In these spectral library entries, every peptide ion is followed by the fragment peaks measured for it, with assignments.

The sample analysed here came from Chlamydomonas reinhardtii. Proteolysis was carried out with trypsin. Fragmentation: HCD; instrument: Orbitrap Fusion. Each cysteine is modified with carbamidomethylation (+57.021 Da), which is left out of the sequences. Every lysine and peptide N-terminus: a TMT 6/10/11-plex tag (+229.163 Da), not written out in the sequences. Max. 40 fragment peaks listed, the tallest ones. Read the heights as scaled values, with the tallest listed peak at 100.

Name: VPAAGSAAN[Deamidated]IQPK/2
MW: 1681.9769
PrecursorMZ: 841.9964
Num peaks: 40
117.066 10
175.119 10
216.134 51
230.170 68 intact tag
244.129 23
301.244 51 a1
329.239 92 b1
376.276 12 y1
430.194 18
451.269 10
473.328 100 y2
584.360 10 y3-NH3
601.386 16 y3
641.285 15
677.883 24 y12++
714.472 29 y4
815.426 9
829.503 11 y5
832.984 10 precursor-H2O++
833.484 12 precursor-NH3++
882.430 12
900.537 11 y6
969.521 35 b9
1025.523 9
1051.522 9
1082.605 13 b10
1095.569 13
1096.566 14
1115.627 14 y9
1122.536 9
1139.579 10
1186.676 9 y10
1209.649 10
1210.667 30 b11
1324.684 8
1354.751 91 y12
1395.707 15
1421.687 9
1525.852 11
1527.870 8
Est. probability: 99%

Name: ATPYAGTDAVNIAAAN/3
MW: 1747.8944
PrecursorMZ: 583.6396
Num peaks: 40
133.061 78 y1
143.081 7 internal-AA
187.072 22 y2-NH3
200.140 8 internal-NI-CO
204.098 28 y2
214.119 10 internal-VN
228.134 12 internal-NI
236.160 14
250.157 13
256.093 10 internal-GTD-H2O
274.103 8 internal-GTD
275.136 6 y3
285.156 8 internal-AVN
299.172 8 internal-NIA
327.131 8
345.140 15 internal-AGTD
367.208 12
395.718 11
402.255 46 b2
437.241 9
446.244 8
494.751 28
503.758 13
530.270 44
539.275 30
579.805 21
588.811 8
634.377 15 a4
636.826 38
662.372 100 b4
693.369 24
702.370 16
705.416 9 a5
733.410 67 b5
790.431 36 b6
891.483 8 b7
1006.506 26 b8
1077.542 31 b9
1176.611 11 b10
1290.645 11 b11
Est. probability: 99%

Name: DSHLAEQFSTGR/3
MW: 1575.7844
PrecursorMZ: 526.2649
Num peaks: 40
110.071 12 imm. H
143.118 12
149.836 6
149.850 14
173.467 8
175.119 13 y1
230.170 9 intact tag
271.150 64
285.148 53 b3++
327.694 10
341.690 32 b4++
345.198 10 b1
367.235 17
376.277 10
377.208 28 b5++
411.226 16
420.220 26 y4
432.227 16 b2
441.245 7
441.730 13 b6++
450.243 9
504.998 8
505.324 9
541.294 14 a3
567.289 36 y5
569.289 100 b3
678.320 11 y6-NH3
682.378 8 b4
695.346 29 y6
780.449 16
806.383 8 y7-H2O
807.375 9
809.489 8
824.391 41 y7
878.412 7
881.496 7
882.461 7
895.427 60 y8
1008.503 11 y9
1009.528 6
Est. probability: 90%